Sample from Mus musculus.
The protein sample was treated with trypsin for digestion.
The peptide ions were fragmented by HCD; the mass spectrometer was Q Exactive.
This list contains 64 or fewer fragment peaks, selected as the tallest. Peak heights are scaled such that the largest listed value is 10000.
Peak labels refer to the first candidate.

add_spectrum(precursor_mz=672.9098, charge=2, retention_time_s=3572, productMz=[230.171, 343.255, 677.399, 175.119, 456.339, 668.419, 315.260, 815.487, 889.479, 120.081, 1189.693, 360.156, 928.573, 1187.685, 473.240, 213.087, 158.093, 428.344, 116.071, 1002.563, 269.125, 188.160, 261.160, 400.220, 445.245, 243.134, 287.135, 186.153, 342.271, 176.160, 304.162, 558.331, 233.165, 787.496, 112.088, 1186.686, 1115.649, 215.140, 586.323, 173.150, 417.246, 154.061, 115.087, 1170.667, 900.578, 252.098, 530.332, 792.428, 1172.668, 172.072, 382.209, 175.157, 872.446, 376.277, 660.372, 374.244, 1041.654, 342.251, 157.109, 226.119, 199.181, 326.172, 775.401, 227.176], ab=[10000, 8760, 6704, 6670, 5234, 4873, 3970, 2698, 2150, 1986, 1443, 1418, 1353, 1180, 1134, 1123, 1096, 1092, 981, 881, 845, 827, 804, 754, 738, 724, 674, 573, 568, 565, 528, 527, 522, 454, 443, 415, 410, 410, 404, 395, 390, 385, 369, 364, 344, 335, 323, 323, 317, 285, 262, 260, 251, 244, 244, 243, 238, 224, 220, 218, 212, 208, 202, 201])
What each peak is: 175.119 [y(1)]; 304.162 [y(2)]; 417.246 [y(3)]; 530.332 [y(4)]; 677.399 [y(5)]; 792.428 [y(6)]; 889.479 [y(7)]; 445.245 [y(7)++]; 1002.563 [y(8)]; 343.255 [b(1)]; 456.339 [b(2)]; 668.419 [b(4)]; 815.487 [b(5)]; 928.573 [b(6)]; 1041.654 [b(7)]; 157.109 [y(1)-H2O]; 158.093 [y(1)-NH3]; 287.135 [y(2)-NH3]; 400.220 [y(3)-NH3]; 660.372 [y(5)-NH3]; 775.401 [y(6)-NH3]; 872.446 [y(7)-NH3]; 315.260 [a(1)]; 428.344 [a(2)]; 787.496 [a(5)]; 900.578 [a(6)]; 199.181 [int. LL-CO]; 213.087 [int. PD]; 215.140 [int. LE-CO]; 227.176 [int. LL]; 233.165 [int. FL-CO]; 243.134 [int. LE]; 261.160 [int. FL]; 326.172 [int. LPD]; 360.156 [int. PDF]; 374.244 [int. FLL]; 473.240 [int. LPDF]; 586.323 [int. PDFLL]; 112.088 [immonium R-NH3]; 120.081 [immonium F]; 230.171 [intact tag]
Matches:
1. (+229.16)-LLPDFLLER (confident, 99%)
Mods: a TMT 6/10/11-plex tag on the N-terminus | Elemental formula: C61[13C]4H106N13[15N]O16 | Intensity explained: 86% | Cleavages seen: 8 of 8 | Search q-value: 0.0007 | Organism: Mus musculus